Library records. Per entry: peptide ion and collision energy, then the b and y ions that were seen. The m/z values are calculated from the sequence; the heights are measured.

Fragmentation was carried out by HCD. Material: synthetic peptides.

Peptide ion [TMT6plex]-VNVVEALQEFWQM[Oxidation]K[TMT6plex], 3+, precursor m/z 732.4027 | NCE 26
326.189 229 y_3^2
329.239 21 b_1
376.276 510 y_1
419.228 489 y_4^2
492.762 312 y_5^2
523.311 760 y_2
542.350 146 b_3
557.284 62 y_6^2
621.313 94 y_7^2
641.418 208 b_4
651.370 999 y_3
770.461 375 b_5
837.449 801 y_4
841.498 864 b_6
954.582 729 b_7
984.517 395 y_5
1082.641 250 b_8
1113.560 302 y_6
1211.683 447 b_9
1241.619 156 y_7
1358.752 416 b_10
1544.831 73 b_11

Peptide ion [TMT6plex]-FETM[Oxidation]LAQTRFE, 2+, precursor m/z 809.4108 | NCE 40
148.060 69 y_1
295.129 379 y_2
377.239 999 b_1
451.230 344 y_3
506.281 827 b_2
552.278 172 y_4
607.329 517 b_3
662.350 138 b_9^2
680.336 138 y_5
751.373 310 y_6
754.364 241 b_4
864.457 276 y_7
867.448 138 b_5
938.485 103 b_6

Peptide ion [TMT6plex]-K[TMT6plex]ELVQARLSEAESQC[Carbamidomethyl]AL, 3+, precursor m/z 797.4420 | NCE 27
132.102 130 y_1
203.139 246 y_2
358.739 58 b_2^2
363.170 391 y_3
415.281 87 b_3^2
464.815 87 b_4^2
491.228 29 y_4
528.845 72 b_5^2
564.363 14 b_6^2
578.260 43 y_5
642.414 58 b_7^2
698.956 43 b_8^2
742.472 72 b_9^2
778.340 14 y_7
806.993 217 b_10^2
842.512 174 b_11^2
907.033 579 b_12^2
950.549 420 b_13^2
1014.578 999 b_14^2
1094.594 232 b_15^2
1130.112 130 b_16^2

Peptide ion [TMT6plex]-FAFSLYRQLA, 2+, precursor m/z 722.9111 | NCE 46
203.139 40 y_2
377.239 500 b_1
448.276 569 b_2
487.299 80 y_4
557.816 40 b_7^2
595.344 649 b_3
650.362 90 y_5
682.376 999 b_4
763.446 50 y_6
795.460 340 b_5
850.478 80 y_7
958.524 120 b_6
997.547 70 y_8
1068.584 70 y_9

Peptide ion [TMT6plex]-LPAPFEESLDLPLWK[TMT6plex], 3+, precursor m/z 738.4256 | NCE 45
343.254 569 b_1
376.276 460 y_1
440.307 120 b_2
511.344 999 b_3
562.355 509 y_2
608.397 20 b_4
675.439 150 y_3
755.465 250 b_5
772.492 340 y_4
884.508 130 b_6
1013.551 50 b_7
1100.583 20 b_8
1328.694 20 b_10

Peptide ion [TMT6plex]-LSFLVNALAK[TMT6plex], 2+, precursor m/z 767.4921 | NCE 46
343.254 639 b_1
376.276 500 y_1
430.286 999 b_2
447.313 410 y_2
560.397 190 y_3
577.355 929 b_3
631.434 160 y_4
690.439 719 b_4
745.477 140 y_5
789.507 250 b_5
844.545 70 y_6
903.550 300 b_6
957.629 20 y_7
974.587 100 b_7
1087.671 20 b_8
1104.698 10 y_8
1191.730 10 y_9

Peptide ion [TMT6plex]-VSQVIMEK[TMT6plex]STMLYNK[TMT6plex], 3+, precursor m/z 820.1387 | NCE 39
329.239 999 b_1
376.276 932 y_1
416.271 400 b_2
490.319 599 y_2
544.329 866 b_3
643.398 866 b_4
653.382 733 y_3
687.415 333 b_8^2
721.926 466 y_8^2
730.931 200 b_9^2
756.482 533 b_5
766.466 400 y_4
781.455 400 b_10^2
786.447 200 y_9^2
846.975 400 b_11^2
851.967 200 y_10^2
887.522 266 b_6
897.507 266 y_5
903.517 333 b_12^2
908.509 333 y_11^2
958.044 133 y_12^2
985.049 133 b_13^2
998.554 200 y_6
1016.565 200 b_7
1022.073 67 y_13^2
1042.070 133 b_14^2
1065.589 400 y_14^2
1085.586 266 y_7

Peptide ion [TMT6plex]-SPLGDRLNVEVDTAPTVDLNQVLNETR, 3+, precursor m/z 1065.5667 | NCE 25
175.119 30 y_1
276.167 150 y_2
317.202 160 b_1
405.209 20 y_3
428.248 50 b_6^2
519.252 60 y_4
527.339 20 b_3
541.811 30 b_8^2
591.346 30 b_9^2
632.336 80 y_5
655.867 190 b_10^2
699.387 190 b_5
705.401 110 b_11^2
731.405 40 y_6
749.897 270 y_13^2
762.915 999 b_12^2
785.415 50 y_14^2
813.438 200 b_13^2
848.957 969 b_14^2
859.463 30 y_7
897.483 40 b_15^2
948.007 70 b_16^2
973.506 80 y_8
997.541 190 b_17^2
1055.055 410 b_18^2
1086.590 310 y_9
1111.597 80 b_19^2
1168.618 50 b_20^2
1201.617 150 y_10
1232.648 40 b_21^2
1248.656 190 y_22^2
1282.182 50 b_22^2
1300.686 40 y_11
1338.724 40 b_23^2
1401.733 40 y_12
1439.749 110 y_26^2
1460.267 80 b_25^2
1498.786 490 y_13
1524.822 20 b_12
1569.823 50 y_14
1670.871 260 y_15
1696.907 120 b_14
1785.898 40 y_16
1884.966 40 y_17

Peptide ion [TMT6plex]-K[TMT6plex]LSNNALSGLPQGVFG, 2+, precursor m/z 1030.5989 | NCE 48
223.108 357 y_2
587.428 999 b_1
643.895 143 b_8^2
672.406 95 b_9^2
700.512 214 b_2
787.544 95 b_3
901.587 262 b_4
1015.630 476 b_5
1086.667 214 b_6
1199.751 71 b_7
1286.783 48 b_8
1343.805 24 b_9

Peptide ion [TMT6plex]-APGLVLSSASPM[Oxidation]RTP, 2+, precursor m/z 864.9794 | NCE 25
301.207 999 b_1
373.219 20 y_3
398.260 20 b_2
455.282 20 b_3
568.366 90 b_4
617.308 50 y_5
667.434 100 b_5
704.340 30 y_6
714.879 170 y_14^2
756.924 110 b_13^2
780.518 70 b_6
807.448 250 b_14^2
867.550 20 b_7
949.441 50 y_9
954.582 20 b_8
1025.619 30 b_9
1062.525 40 y_10
1112.651 60 b_10
1161.593 30 y_11
1428.752 150 y_14

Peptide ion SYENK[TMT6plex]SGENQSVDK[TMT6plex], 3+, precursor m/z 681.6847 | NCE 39
251.103 186 b_2
376.276 790 y_1
380.145 46 b_3
426.227 23 b_5^2
491.303 999 y_2
590.371 581 y_3
619.796 23 b_9^2
677.403 767 y_4
775.433 46 y_10^2
805.462 93 y_5
832.454 70 y_11^2
851.446 139 b_5
896.976 46 y_12^2
919.505 70 y_6
938.478 70 b_6
995.500 46 b_7
1124.542 70 b_8
1192.601 23 y_9

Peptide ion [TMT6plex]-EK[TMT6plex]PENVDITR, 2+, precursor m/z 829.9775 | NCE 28
175.119 190 y_1
276.167 60 y_2
359.213 100 b_1
389.251 999 y_3
504.278 50 y_4
603.346 20 y_5
635.856 140 b_7^2
650.875 360 y_9^2
692.398 100 b_8^2
716.471 240 b_2
717.389 140 y_6
742.922 140 b_9^2
942.566 130 b_4
943.484 240 y_8
1270.704 539 b_7
1300.742 70 y_9
1484.836 90 b_9

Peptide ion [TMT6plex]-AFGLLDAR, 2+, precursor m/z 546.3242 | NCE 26
175.119 40 y_1
246.156 999 y_2
301.207 40 b_1
448.276 20 b_2
505.297 10 b_3
618.381 40 b_4
644.373 10 y_6
731.465 30 b_5
791.441 30 y_7
846.492 899 b_6
917.529 30 b_7